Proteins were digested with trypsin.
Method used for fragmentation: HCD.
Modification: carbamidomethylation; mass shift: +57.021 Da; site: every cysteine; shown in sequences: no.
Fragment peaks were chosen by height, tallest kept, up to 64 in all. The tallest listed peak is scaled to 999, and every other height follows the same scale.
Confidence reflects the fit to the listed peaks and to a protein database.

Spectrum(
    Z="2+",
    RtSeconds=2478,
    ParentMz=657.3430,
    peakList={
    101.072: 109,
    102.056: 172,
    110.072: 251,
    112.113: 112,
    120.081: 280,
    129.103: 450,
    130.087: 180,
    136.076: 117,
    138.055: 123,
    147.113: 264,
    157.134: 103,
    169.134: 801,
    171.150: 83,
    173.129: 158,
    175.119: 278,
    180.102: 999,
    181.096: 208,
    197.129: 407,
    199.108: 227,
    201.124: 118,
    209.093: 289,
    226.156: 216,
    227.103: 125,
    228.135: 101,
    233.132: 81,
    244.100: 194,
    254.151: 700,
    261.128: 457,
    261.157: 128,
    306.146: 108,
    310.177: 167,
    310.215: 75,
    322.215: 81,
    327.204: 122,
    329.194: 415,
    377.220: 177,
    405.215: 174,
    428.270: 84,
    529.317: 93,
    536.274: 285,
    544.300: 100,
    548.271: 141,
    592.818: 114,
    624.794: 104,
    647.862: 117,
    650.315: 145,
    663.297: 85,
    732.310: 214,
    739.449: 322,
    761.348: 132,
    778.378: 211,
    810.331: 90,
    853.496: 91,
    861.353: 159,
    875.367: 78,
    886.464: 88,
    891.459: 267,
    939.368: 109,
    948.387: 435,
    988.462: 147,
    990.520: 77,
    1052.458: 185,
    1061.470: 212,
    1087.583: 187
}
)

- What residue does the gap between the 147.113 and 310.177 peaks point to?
  A gap of 163.064 fits tyrosine (Y), residue mass 163.063.

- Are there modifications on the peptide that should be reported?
  No, none to report.

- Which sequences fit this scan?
  EPPVIQNPEYK
How sure: 0.99
Also possible: nothing close

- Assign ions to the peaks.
  * 147.113 = y1 +K
* 310.177 = y2 +Y
* 536.274 = y4 +PE
* 650.315 = y5 +N
* 778.378 = y6 +Q
* 891.459 = y7 +I
* 990.520 = y8 +V
* 1087.583 = y9 +P
* 544.300 = y9(2+)
* 592.818 = y10(2+) +P
* 227.103 = b2 +EP
* 129.103 = y1-18
* 130.087 = y1-17
* 761.348 = y6-17
* 209.093 = b2-18
* 306.146 = b3-18
* 405.215 = b4-18
* 102.056 = a1
* 199.108 = a2
* 310.215 = int. PVI
* 101.072 = Imm-Q
* 136.076 = Imm-Y

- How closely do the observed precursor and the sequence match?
  Taking 657.3404 as the calculated m/z, the error equals +3.9 ppm.

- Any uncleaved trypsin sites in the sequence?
  No missed cleavages.